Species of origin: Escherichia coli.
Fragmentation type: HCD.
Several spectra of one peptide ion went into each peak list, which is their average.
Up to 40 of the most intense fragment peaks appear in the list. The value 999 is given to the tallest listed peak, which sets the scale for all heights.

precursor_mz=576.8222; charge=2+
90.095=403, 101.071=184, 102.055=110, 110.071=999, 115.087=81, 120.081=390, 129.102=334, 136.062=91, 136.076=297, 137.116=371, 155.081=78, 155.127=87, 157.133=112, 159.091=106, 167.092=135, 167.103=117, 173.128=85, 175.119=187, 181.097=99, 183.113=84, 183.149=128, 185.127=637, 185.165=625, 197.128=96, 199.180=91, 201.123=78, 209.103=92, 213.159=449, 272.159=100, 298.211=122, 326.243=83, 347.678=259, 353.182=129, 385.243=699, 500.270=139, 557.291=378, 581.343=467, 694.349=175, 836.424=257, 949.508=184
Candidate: VIIAAHGN[+0.9840]SLR[+0.9840]
Confidence: 0.60
Peak annotations:
m/z 213.159: b2
m/z 326.243: b3
m/z 272.159: y2-NH3
m/z 185.165: a2
m/z 298.211: int IIA
m/z 110.071: Imm-H